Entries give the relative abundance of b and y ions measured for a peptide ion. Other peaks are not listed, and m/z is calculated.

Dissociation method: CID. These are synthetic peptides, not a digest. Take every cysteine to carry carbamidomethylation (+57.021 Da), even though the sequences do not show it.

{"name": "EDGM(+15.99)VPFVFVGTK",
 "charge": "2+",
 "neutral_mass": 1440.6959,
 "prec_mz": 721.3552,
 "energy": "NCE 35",
 "peaks": [[305.182,4,"y3"],[404.250,3,"y4"],[449.134,3,"b4"],[548.202,11,"b5"],[551.319,11,"y5"],[599.320,3,"y11++"],[650.387,3,"y6"],[797.456,2,"y7"],[891.392,4,"b8"],[894.508,100,"y8"],[993.577,10,"y9"],[1038.460,1,"b9"],[1137.529,2,"b10"]]}

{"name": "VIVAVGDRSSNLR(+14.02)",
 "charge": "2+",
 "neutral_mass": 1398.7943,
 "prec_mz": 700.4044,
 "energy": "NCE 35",
 "peaks": [[213.160,10,"b2"],[302.219,4,"y2"],[312.228,13,"b3"],[373.717,100,"y6++"],[383.265,18,"b4"],[416.262,3,"y3"],[431.230,2,"y7++"],[449.261,5,"b9++"],[459.741,2,"y8++"],[482.334,7,"b5"],[503.294,9,"y4"],[509.275,5,"y9++"],[539.355,3,"b6"],[544.794,8,"y10++"],[549.799,1,"b11++"],[590.326,20,"y5"],[594.328,10,"y11++"],[606.341,2,"b12++"],[650.870,3,"y12++"],[654.382,8,"b7"],[746.427,20,"y6"],[810.483,11,"b8"],[897.515,1,"b9"],[918.475,4,"y8"],[984.547,4,"b10"],[1017.544,3,"y9"],[1088.581,1,"y10"],[1098.590,9,"b11"],[1211.674,29,"b12"]]}

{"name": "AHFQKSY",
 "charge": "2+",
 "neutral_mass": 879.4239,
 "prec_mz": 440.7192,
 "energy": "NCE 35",
 "peaks": [[182.081,12,"y1"],[209.103,79,"b2"],[269.113,24,"y2"],[306.666,1,"b5++"],[350.182,18,"b6++"],[356.172,22,"b3"],[397.208,12,"y3"],[405.201,47,"y6++"],[484.230,11,"b4"],[525.267,14,"y4"],[612.325,31,"b5"],[672.335,100,"y5"],[699.357,8,"b6"]]}

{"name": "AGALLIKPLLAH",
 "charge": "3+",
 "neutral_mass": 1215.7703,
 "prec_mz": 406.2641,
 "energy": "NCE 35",
 "peaks": [[129.066,20,"b2"],[156.077,5,"y1"],[200.103,14,"b3"],[227.114,5,"y2"],[275.671,42,"y5++"],[313.187,19,"b4"],[334.229,20,"b7++"],[339.719,16,"y6++"],[340.198,15,"y3"],[382.755,2,"b8++"],[396.261,29,"y7++"],[426.271,23,"b5"],[452.803,100,"y8++"],[453.282,58,"y4"],[509.345,85,"y9++"],[539.355,31,"b6"],[544.863,76,"y10++"],[550.335,68,"y5"],[573.374,91,"y11++"],[667.450,6,"b7"],[678.430,3,"y6"],[791.514,2,"y7"],[990.671,1,"b10"]]}

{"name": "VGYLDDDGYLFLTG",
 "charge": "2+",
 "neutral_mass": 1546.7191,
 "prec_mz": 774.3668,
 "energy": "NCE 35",
 "peaks": [[290.171,14,"y3"],[437.239,27,"y4"],[548.271,9,"b5"],[550.324,27,"y5"],[663.298,36,"b6"],[713.387,27,"y6"],[835.347,5,"b8"],[885.435,5,"y8"],[998.410,50,"b9"],[1000.462,9,"y9"],[1111.494,100,"b10"],[1115.489,5,"y10"],[1228.573,9,"y11"],[1258.563,64,"b11"],[1371.647,68,"b12"]]}